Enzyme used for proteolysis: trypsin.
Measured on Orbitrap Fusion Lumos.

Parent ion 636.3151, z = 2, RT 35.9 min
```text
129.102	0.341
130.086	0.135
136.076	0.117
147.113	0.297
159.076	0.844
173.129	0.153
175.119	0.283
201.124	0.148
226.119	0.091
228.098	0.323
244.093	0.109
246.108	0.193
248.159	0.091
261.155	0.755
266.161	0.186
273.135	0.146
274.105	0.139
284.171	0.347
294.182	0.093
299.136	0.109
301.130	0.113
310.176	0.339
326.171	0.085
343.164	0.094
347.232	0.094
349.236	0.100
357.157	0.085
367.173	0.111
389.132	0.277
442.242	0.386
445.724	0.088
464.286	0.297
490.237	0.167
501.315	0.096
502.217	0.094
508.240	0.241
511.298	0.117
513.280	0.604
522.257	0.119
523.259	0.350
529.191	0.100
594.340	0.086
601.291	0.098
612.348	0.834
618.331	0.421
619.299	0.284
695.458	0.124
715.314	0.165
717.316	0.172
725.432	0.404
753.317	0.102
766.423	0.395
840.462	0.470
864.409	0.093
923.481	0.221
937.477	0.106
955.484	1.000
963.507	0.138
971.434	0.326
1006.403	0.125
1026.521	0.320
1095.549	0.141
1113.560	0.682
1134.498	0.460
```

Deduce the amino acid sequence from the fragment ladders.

The neutral mass is 1270.616 Da for the 2+ precursor at m/z 636.3151.

y series, C-terminal residue first, counted from water plus a proton (19.018):
y1 147.113: +128.095 = K
y2 284.171: +137.058 = H
y4 442.242: +158.071 = possibly A + S, or G + T
y5 513.280: +71.038 = A
y6 612.348: +99.068 = V
y7 725.432: +113.084 = L/I
y8 840.462: +115.030 = D
y9 955.484: +115.022 = D
y10 1026.521: +71.037 = A
y11 1113.560: +87.039 = S
Delta mass, final y ion to intact peptide (MH+): 158.06 = possibly A + S, or G + T

The b series is read from the N-terminus and starts from a proton (1.007):
b2 159.076: +158.069 = possibly A + S, or G + T
b3 246.108: +87.032 = S

What the steps support is <158.069>SADDLVA<158.071>HK; they leave the rest open. L stands for leucine or isoleucine, which have the same mass.

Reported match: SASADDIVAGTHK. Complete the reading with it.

158.069: SA, 158.069 by calculation
158.071: GT, 158.069 by calculation
Its calculated mass is 1270.615 Da, and the precursor gives 1270.616.

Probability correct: 99%
Annotation: y1-H2O+ 129.102 | y1-NH3+ 130.086 | y1+ 147.113 | b2+ 159.076 | b3-H2O+ 228.098 | b3+ 246.108 | y2-H2O+ 266.161 | int(SAD) 274.105 | y2+ 284.171 | b4-H2O+ 299.136 | int(AGTH) 367.173 | int(SADD) 389.132 | y4+ 442.242 | y5+ 513.280 | b6-H2O+ 529.191 | y6-H2O+ 594.340 | y6+ 612.348 | y7+ 725.432 | y8+ 840.462 | y9-H2O+ 937.477 | y9+ 955.484 | y10+ 1026.521 | y11-H2O+ 1095.549 | y11+ 1113.560